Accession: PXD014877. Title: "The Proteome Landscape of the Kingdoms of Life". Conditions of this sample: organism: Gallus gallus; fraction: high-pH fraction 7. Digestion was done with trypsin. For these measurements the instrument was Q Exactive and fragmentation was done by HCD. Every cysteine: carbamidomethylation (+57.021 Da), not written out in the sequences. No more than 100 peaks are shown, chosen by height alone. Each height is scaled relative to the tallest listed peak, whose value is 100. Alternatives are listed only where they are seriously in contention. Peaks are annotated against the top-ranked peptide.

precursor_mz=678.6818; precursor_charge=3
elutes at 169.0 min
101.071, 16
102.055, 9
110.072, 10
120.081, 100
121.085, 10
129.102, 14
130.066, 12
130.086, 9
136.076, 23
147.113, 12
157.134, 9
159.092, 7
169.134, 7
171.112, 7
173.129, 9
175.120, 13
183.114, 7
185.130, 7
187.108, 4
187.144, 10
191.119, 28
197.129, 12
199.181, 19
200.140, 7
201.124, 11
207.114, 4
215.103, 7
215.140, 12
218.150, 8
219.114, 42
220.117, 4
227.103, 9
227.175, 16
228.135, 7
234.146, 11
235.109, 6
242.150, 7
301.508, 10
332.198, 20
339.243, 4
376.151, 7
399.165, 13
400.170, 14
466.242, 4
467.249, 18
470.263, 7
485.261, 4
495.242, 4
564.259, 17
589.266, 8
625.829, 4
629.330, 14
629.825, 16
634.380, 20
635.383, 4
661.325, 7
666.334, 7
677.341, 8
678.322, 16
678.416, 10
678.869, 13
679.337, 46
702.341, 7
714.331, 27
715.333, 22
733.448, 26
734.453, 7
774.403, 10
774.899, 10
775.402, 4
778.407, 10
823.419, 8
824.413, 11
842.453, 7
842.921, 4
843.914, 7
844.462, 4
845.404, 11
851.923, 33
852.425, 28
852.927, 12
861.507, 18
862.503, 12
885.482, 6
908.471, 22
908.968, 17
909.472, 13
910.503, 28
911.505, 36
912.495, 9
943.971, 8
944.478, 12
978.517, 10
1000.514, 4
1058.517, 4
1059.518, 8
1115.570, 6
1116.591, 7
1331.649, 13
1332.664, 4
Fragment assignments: Imm-Q at 101.071 | Imm-E at 102.055 | Imm-H at 110.072 | Imm-F at 120.081 | Imm-F 13C at 121.085 | y1 at 175.120 | a2 at 191.119 | b2 at 219.114 | b2 13C at 220.117 | int(AIG) at 242.150 | b3 at 332.198 | y5-18 at 661.325 | y11^2 at 666.334 | y6 at 778.407 | y14^2 at 823.419 | y15-18^2 at 842.921 | y15^2 at 851.923 | y15^2 13C at 852.425 | y15^2 13C2 at 852.927 | y16^2 at 908.471 | y16^2 13C at 908.968 | y16^2 13C2 at 909.472 | y17^2 at 943.971 | y17^2 13C at 944.478 | y8 at 978.517 | y9 at 1115.570 | y11 at 1331.649
Candidate: FAIGSQVSEHSIVQ[Deamidated]DFIR [0.90]
Molecular formula: C91H140N24O29 | Calculated mass: 2033.0218 Da | Precursor error: +0.9 ppm | Intensity explained: 37% | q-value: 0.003 | Source protein: DNA replication licensing factor MCM5 (MCM5, Q5ZKL0) | Order not shown by the fragments: S5-V7, S8-E9, S11-I12, V13-I17